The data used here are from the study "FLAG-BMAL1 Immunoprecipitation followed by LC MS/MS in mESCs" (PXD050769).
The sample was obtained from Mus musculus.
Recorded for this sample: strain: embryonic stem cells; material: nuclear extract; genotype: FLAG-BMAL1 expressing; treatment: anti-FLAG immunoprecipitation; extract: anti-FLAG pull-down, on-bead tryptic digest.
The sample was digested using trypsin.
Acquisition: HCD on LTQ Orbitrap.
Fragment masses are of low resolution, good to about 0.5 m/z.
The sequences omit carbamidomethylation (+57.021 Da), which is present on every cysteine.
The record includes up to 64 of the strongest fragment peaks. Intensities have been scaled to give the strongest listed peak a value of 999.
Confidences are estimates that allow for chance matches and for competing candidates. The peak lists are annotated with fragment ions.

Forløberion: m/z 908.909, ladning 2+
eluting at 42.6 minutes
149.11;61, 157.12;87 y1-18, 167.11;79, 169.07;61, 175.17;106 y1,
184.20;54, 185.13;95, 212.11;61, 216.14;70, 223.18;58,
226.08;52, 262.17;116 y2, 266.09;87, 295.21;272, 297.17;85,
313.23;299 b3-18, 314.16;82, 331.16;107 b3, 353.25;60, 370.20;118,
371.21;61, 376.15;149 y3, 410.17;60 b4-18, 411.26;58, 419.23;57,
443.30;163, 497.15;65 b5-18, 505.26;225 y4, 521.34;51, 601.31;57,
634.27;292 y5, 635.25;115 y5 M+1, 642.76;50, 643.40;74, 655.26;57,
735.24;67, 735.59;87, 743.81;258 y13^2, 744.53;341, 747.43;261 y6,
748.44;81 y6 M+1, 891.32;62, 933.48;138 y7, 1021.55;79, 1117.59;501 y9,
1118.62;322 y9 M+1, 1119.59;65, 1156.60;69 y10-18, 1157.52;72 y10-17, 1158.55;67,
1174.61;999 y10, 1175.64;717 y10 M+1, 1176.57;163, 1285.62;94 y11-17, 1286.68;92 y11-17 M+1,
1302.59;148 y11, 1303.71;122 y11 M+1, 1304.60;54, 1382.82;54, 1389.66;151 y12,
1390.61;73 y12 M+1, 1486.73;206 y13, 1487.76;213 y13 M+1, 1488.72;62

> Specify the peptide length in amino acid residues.
Residue count: 16.

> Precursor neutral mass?
In daltons, 1815.803, from (m/z − 1.00728) × 2.

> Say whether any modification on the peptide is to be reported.
Negative.

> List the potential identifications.
1. ESNPSQGPSWLEENSR - 99%

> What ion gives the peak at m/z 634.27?
m/z 634.27 corresponds to y5, i.e. the last 5 residues (EENSR), charge 1+.